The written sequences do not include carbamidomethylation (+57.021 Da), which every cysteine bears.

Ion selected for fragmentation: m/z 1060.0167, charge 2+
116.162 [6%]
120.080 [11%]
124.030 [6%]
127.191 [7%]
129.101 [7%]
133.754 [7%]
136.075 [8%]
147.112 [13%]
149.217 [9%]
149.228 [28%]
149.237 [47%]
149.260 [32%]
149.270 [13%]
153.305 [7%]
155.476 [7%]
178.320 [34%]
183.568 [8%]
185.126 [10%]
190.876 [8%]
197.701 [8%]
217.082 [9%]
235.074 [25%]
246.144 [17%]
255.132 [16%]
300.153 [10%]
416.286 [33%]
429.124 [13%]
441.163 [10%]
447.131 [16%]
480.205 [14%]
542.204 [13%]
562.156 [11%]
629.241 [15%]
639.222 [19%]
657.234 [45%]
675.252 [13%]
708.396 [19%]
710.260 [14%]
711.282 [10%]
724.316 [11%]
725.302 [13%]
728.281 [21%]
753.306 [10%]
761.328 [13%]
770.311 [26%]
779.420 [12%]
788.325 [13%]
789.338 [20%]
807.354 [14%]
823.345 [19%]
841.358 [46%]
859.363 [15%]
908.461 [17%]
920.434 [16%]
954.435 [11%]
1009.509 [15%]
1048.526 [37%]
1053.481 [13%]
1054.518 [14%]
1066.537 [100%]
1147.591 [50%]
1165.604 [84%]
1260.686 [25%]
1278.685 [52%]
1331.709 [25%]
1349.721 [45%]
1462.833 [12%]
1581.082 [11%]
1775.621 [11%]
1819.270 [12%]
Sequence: LDT[Dehydrated]DDDLAIVGTEAYEGVIK
Match confidence: 0.20
Runners-up: LD[Dehydrated]TDDDLAIVGTEAYEGVIK, probability 0.20; LDTD[Dehydrated]DDLAIVGTEAYEGVIK, probability 0.20; LDTDD[Dehydrated]DLAIVGTEAYEGVIK, probability 0.20; something unlisted, probability 0.20
Precursor neutral mass: 2118.019 Da
Ion assignments under the best match:
- 129.101: y(1)-H2O
- 136.075: imm(Y)
- 147.112: y(1)
- 185.126: internal LA
- 300.153: internal DLA
- 416.286: y(4)
- 429.124: internal DT[Dehydrated]DD
- 542.204: b(5)
- 629.241: a(6)
- 639.222: b(6)-H2O
- 657.234: b(6)
- 708.396: y(6)
- 770.311: b(7)
- 779.420: y(7)
- 823.345: b(8)-H2O
- 841.358: b(8)
- 908.461: y(8)
- 954.435: b(9)
- 1009.509: y(9)
- 1048.526: y(10)-H2O
- 1066.537: y(10)
- 1147.591: y(11)-H2O
- 1165.604: y(11)
- 1260.686: y(12)-H2O
- 1278.685: y(12)
- 1331.709: y(13)-H2O
- 1349.721: y(13)
- 1462.833: y(14)

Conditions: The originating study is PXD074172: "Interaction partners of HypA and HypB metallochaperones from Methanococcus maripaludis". Taxonomy: Methanococcus maripaludis. The study identifies proteins that interact with the nickel metallochaperones HypA and HypB in the methanogen Methanococcus maripaludis. Strep-tagged HypA or HypB was overexpressed in M. maripaludis and affinity purified, and co-purifying proteins were identified by LC-MS/MS. Recorded for this sample: material: Strep-Tactin affinity-purified protein complexes. The sample was digested using trypsin. Spectrometer: Orbitrap Fusion Lumos.